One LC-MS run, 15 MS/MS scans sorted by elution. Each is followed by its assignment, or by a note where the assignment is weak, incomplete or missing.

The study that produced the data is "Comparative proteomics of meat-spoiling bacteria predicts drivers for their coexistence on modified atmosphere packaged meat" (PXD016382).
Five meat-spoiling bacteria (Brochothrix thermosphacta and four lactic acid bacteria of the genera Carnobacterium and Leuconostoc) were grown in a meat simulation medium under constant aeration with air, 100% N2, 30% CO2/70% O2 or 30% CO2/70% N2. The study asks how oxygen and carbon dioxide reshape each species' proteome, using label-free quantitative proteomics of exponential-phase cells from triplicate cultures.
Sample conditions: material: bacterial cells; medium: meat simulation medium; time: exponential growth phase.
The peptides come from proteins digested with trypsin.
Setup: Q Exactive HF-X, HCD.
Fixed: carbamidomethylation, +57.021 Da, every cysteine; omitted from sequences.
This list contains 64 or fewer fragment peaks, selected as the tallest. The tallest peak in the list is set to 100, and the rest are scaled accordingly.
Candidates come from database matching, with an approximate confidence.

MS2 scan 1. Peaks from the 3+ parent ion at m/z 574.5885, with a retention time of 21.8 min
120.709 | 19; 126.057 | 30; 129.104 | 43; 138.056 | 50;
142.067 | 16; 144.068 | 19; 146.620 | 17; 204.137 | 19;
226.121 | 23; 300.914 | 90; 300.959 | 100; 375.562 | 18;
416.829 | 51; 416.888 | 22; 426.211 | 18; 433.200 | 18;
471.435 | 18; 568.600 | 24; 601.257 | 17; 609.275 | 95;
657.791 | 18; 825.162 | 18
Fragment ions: no assignments
Candidate: unknown
Neutral mass: 1720.744 Da

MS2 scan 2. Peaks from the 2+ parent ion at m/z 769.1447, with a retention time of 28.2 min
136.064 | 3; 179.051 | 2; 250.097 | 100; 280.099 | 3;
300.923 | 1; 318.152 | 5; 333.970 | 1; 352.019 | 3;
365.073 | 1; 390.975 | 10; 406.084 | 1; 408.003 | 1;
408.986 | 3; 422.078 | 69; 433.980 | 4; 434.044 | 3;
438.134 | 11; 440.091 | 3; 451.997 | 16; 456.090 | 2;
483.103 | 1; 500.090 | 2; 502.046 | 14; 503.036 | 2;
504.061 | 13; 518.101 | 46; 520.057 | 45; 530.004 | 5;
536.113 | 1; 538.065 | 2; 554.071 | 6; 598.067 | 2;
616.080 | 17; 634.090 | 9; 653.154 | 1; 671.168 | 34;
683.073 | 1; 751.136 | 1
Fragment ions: no assignments
Candidate: unidentified
Neutral mass: 1536.275 Da

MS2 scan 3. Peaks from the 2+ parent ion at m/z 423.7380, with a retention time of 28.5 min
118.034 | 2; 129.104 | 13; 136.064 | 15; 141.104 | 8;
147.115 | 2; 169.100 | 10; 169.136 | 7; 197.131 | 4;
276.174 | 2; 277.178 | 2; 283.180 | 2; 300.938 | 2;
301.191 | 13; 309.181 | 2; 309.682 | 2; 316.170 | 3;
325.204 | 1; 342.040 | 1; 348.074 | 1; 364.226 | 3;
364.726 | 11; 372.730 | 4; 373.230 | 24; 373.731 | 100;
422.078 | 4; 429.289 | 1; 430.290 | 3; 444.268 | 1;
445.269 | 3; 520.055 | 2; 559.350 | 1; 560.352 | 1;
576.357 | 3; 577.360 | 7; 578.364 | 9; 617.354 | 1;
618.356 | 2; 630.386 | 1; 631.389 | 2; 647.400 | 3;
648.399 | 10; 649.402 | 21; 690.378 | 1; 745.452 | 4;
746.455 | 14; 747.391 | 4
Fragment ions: y1 +K (147.115); y6 (690.378); y7 +G (747.391); a2 (129.104)
Candidate: VGDTVEVK
Probability: 0.55
Next best: other, 0.45
Neutral mass: 845.461 Da

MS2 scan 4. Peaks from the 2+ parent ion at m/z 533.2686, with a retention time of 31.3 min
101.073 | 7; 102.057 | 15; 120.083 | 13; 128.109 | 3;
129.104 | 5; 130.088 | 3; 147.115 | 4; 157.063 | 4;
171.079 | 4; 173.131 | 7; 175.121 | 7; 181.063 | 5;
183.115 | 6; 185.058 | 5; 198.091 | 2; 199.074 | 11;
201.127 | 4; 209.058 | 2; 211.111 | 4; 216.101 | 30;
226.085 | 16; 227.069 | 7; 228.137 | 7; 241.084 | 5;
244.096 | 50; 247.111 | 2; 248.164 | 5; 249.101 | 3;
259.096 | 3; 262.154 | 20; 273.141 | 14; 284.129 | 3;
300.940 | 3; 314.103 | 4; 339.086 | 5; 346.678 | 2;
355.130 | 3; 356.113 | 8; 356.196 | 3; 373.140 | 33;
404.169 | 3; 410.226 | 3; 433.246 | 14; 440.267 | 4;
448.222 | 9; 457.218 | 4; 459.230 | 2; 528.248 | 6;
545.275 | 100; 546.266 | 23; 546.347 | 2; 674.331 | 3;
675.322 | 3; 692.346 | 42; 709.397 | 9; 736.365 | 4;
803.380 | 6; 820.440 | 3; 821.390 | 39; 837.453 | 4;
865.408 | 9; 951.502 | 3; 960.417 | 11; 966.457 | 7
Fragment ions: y1 +K (147.115); y6 (736.365); y7 +E (865.408); y8 +T (966.457); b2 +VT (201.127); y1-18 (129.104); y1-17 (130.088); b2-18 (183.115); a2 (173.131); E immonium (102.057)
Candidate: VTEEEMTVK
Probability: 0.80
Next best: other, 0.20
Neutral mass: 1064.523 Da
Likely also present: NEEFPGESR [z=2] - y1 (175.121); b2 (244.096); y2 (262.154); b3 (373.140); y4 (448.222); y5 (545.275); y6 (692.346); y7 (821.390)

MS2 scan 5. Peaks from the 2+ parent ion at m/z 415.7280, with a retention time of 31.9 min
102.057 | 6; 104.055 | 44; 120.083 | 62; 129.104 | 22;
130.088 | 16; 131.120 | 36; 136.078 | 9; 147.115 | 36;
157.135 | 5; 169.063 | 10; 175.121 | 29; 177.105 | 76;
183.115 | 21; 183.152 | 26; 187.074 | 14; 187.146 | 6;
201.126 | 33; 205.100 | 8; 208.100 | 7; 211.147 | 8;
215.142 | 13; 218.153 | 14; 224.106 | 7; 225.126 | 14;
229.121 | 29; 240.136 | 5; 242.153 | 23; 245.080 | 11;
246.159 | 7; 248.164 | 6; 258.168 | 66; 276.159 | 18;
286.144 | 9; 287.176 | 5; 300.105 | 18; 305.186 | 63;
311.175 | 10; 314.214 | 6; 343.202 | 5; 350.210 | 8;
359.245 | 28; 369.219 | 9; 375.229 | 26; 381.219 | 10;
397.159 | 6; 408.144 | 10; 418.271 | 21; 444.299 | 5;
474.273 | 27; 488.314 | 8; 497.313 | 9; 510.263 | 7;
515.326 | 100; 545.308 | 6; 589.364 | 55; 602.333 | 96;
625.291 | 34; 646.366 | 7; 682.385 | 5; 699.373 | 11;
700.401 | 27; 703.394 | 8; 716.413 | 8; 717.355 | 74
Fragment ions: y1 +R (175.121); y4 +GEL (474.273); y5 +A (545.308); y6 +G (602.333); y7 +D (717.355); b2 +ID (229.121); b3 +G (286.144); a2 (201.126); E immonium (102.057)
Candidate: IDGAGELR
Probability: 0.80
Next best: other, 0.20
Neutral mass: 829.441 Da

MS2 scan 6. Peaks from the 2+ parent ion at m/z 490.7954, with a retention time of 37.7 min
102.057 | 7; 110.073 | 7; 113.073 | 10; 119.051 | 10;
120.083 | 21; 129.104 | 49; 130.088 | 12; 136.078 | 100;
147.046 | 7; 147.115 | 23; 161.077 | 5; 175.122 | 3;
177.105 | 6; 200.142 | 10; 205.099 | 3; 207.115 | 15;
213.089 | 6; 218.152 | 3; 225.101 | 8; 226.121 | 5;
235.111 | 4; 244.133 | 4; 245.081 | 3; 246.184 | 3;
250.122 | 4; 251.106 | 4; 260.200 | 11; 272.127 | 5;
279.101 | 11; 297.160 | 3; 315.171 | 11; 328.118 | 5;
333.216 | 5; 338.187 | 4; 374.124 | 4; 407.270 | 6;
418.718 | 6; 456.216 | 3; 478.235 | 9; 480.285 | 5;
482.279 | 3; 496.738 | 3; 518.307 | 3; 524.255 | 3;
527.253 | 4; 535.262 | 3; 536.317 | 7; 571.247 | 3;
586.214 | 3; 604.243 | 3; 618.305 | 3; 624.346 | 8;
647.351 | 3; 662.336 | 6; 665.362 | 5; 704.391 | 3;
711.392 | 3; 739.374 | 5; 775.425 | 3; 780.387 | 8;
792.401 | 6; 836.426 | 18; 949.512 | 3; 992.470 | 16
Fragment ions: y1 +K (147.115); y2 +I (260.200); y3 +F (407.270); b2 +HS (225.101); b3 +I (338.187); y1-18 (129.104); y1-17 (130.088); prec-17^2+ (482.279); H immonium (110.073); F immonium (120.083)
Candidate: HSIVHFIK
Probability: 0.55
Next best: other, 0.45
Neutral mass: 979.576 Da

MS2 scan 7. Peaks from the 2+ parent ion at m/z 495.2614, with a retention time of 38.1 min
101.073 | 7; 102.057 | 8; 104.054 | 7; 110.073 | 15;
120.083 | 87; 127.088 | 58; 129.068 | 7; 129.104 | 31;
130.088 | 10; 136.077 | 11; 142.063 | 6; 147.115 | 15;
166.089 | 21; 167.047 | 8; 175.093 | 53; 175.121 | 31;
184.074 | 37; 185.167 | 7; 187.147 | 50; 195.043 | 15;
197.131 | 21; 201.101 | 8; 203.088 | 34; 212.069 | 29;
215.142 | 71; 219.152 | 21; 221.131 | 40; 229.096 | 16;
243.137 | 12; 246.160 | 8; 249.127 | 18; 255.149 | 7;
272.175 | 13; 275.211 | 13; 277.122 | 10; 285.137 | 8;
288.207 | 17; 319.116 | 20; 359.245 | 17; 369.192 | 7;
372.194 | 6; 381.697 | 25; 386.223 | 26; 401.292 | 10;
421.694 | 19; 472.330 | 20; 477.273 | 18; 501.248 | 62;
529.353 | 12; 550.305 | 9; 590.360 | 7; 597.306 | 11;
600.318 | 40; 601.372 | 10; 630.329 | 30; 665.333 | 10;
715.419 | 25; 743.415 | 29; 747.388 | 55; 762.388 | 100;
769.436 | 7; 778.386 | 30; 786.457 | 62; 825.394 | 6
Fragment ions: y1 +R (175.121); y2 +P (272.175); y3 +N (386.223); y4 +D (501.248); y5 +V (600.318); y6 +F (747.388); b2 +EI (243.137); y2-17 (255.149); y3-17 (369.192); b3-18 (372.194); a1 (102.057); a2 (215.142); F immonium (120.083)
Candidate: EIFVDNPR
Probability: 0.90
Neutral mass: 988.508 Da | Order not shown by the fragments: E1-I2
Likely also present: AMANEIIAR [z=2] - b2 (203.088); y2 (246.160); y3 (359.245); y4 (472.330); y5 (601.372); y6 (715.419); y7 (786.457)

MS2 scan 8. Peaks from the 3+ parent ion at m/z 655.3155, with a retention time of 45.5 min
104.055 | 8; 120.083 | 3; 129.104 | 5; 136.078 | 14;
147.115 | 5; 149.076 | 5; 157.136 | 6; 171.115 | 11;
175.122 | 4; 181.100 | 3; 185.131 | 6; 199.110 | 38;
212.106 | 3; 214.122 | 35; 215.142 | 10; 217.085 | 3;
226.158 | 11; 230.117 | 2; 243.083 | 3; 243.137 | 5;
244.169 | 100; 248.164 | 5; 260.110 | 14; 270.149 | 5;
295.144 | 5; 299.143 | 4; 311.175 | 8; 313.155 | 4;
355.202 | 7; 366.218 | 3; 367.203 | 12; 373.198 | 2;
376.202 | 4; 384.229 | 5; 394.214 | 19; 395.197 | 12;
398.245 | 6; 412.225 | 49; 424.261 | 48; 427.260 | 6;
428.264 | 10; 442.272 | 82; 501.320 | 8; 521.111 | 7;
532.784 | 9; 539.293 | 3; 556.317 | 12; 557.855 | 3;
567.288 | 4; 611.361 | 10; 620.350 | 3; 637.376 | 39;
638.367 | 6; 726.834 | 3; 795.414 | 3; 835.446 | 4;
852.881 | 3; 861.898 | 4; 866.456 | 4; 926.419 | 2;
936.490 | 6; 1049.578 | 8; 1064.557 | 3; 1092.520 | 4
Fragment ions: no assignments
Candidate: no confident match
Neutral mass: 1962.925 Da

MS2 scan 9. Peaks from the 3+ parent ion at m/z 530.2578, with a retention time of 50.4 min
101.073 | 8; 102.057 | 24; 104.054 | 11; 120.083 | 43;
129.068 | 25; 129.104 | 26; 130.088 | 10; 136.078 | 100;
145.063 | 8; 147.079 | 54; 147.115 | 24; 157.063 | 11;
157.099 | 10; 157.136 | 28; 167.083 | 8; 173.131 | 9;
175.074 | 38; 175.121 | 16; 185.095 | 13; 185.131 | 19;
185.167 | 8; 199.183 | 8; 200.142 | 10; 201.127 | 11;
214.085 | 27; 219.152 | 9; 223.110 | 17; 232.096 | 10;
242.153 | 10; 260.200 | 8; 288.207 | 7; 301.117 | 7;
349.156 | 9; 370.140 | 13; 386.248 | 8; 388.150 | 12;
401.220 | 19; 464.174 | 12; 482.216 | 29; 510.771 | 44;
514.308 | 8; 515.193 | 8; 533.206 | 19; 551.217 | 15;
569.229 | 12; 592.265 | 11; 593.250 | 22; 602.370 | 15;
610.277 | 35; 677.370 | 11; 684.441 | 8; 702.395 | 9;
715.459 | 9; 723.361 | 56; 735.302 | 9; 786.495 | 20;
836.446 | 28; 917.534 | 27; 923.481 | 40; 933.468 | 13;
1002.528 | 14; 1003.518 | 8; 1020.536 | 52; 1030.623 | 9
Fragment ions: no assignments
Candidate: no reliable match
Neutral mass: 1587.752 Da

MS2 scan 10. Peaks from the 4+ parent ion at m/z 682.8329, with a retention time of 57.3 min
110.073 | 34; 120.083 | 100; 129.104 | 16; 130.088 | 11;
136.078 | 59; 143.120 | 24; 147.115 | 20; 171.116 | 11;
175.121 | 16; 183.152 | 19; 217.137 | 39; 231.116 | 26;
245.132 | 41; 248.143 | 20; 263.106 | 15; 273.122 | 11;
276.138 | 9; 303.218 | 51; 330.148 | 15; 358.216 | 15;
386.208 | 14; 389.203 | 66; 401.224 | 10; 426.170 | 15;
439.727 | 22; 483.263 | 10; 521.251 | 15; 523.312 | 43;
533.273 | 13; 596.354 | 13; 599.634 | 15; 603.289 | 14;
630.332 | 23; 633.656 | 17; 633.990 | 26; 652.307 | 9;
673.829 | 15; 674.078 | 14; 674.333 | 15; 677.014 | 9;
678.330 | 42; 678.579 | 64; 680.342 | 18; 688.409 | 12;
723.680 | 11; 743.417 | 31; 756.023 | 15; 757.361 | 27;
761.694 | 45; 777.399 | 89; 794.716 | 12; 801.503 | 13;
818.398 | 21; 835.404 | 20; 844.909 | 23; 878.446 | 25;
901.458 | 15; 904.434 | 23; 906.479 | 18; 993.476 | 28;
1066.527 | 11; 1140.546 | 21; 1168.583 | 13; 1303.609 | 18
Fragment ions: y1 +K (147.115); y7 (757.361); y8 +F (904.434); y9^2+ +H (521.251); y15^3+ (599.634); y18^3+ +EQD (723.680); y19^3+ +N (761.694); y20^3+ +V (794.716); y21^3+ +A (818.398); b2 +QF (276.138); y1-18 (129.104); y1-17 (130.088); b3-17 (330.148); b14-18^2+ (835.404); a2 (248.143); prec-18^4+ (678.330); prec-17^4+ (678.579); H immonium (110.073); F immonium (120.083); Y immonium (136.078)
Candidate: QFAVNEQDVREEIEHFTGYGTMK
Probability: 0.90
Neutral mass: 2727.302 Da | Order not shown by the fragments: Q1-F2, E6-D8, V9-E14, T17-M22
Likely also present: FPISNAIYFDTPFDDKR [z=3] - y1 (175.121); b2 (245.132); y2 (303.218); b3 (358.216); y4 (533.273); b6 (630.332); y5 (680.342); b7 (743.417); y6 (777.399); y7 (878.446); b8 (906.479); y8 (993.476); y9 (1140.546); b10 (1168.583); y10 (1303.609)

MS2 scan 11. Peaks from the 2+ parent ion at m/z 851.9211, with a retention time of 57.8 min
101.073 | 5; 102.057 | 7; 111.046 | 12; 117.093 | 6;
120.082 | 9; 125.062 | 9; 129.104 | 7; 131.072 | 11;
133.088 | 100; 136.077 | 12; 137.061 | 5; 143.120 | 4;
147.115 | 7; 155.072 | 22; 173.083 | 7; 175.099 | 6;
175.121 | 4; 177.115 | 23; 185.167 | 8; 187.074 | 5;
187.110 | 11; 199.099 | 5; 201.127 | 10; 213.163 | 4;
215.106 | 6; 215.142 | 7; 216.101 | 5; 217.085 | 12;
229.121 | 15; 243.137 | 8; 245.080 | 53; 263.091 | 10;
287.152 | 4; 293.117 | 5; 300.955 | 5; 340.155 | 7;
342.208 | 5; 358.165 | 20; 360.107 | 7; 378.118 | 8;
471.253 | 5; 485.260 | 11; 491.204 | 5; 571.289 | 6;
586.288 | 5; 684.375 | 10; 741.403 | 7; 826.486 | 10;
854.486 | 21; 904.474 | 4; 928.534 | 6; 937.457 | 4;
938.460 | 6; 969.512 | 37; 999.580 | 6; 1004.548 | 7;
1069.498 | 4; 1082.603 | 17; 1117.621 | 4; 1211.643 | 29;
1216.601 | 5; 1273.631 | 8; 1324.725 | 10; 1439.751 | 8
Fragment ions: y2 +ED (263.091); y3 +D (378.118); y4 +L (491.204); b5 (571.289); b6 +L (684.375); b7 +G (741.403); b8 +I (854.486); b9 +D (969.512); b9^2+ (485.260); b10 +I (1082.603); b11 +E (1211.643); b12 +L (1324.725); b13 +D (1439.751); y2-18 (245.080); y3-18 (360.107); a2 (143.120); a8 (826.486); int DEL-18 (340.155); int IDI (342.208); int DEL (358.165); int IDIE (471.253); E immonium (102.057)
Candidate: GIRDELGIDIELDED isolated at M+1
Probability: 0.90
Neutral mass: 1701.828 Da (M+1 peak) | Order not shown by the fragments: G1-E5, E14-D15

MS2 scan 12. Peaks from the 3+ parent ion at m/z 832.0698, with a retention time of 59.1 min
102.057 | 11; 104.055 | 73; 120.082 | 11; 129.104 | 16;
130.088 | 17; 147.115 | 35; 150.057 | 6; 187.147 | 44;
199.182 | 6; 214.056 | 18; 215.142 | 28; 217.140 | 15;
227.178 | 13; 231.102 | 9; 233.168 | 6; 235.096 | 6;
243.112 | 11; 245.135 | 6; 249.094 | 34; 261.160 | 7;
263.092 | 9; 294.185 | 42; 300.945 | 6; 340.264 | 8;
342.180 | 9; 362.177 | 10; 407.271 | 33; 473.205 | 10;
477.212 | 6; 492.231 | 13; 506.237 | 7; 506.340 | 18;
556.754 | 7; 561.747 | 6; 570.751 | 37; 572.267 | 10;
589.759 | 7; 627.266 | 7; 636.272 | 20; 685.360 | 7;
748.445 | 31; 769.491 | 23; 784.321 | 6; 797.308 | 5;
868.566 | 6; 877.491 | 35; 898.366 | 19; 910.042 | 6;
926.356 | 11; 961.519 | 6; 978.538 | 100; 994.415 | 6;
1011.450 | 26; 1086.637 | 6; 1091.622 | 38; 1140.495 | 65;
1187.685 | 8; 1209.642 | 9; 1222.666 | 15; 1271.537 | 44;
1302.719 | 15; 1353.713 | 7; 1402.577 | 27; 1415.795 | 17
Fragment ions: no assignments
Candidate: unidentified
Neutral mass: 2493.188 Da

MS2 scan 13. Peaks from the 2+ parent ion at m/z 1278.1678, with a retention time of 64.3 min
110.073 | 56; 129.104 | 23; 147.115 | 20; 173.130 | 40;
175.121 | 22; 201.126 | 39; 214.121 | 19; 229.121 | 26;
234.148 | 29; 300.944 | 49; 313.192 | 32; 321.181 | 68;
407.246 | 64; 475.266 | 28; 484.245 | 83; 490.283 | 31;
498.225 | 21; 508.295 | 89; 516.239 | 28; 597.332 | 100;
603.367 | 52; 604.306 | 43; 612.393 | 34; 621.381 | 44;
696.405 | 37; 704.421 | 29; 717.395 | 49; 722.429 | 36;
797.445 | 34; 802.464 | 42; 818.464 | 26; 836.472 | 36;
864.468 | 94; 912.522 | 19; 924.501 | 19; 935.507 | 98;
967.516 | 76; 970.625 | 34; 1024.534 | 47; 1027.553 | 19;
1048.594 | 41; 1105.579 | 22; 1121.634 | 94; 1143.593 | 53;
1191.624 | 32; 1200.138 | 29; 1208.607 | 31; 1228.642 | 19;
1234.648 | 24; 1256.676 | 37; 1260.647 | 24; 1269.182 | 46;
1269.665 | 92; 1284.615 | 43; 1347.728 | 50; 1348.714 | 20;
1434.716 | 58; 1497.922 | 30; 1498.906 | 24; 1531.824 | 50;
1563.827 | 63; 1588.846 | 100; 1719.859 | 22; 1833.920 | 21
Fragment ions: no assignments
Candidate: no peptide assigned
Neutral mass: 2554.321 Da

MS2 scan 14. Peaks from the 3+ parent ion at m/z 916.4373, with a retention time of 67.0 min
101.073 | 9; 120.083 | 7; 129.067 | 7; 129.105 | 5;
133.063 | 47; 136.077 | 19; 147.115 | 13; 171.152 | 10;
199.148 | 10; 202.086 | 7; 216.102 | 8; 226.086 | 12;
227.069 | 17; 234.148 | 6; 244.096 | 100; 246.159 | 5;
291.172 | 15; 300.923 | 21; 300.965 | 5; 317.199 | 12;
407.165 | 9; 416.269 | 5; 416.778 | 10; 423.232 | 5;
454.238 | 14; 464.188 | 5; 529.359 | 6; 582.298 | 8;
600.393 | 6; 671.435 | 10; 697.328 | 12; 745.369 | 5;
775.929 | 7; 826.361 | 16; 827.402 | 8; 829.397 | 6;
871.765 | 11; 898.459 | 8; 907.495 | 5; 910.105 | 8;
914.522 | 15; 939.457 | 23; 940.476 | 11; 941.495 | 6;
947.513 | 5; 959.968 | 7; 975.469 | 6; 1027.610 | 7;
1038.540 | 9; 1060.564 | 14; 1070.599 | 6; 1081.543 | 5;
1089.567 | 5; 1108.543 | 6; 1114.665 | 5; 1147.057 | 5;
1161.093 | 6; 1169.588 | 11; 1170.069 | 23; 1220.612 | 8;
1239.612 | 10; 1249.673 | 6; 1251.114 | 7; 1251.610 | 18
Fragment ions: no assignments
Candidate: no confident match
Neutral mass: 2746.290 Da

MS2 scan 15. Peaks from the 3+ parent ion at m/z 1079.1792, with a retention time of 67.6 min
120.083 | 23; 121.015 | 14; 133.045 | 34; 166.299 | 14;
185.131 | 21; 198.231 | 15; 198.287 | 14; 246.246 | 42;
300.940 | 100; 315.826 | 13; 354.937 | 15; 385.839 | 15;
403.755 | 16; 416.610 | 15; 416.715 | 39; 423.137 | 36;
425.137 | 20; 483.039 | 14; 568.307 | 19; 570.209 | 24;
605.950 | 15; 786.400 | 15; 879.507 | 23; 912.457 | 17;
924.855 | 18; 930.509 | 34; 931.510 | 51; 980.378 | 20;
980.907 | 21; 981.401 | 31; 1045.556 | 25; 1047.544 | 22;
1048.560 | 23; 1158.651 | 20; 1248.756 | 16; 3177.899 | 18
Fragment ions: no assignments
Candidate: no peptide assigned
Neutral mass: 3234.516 Da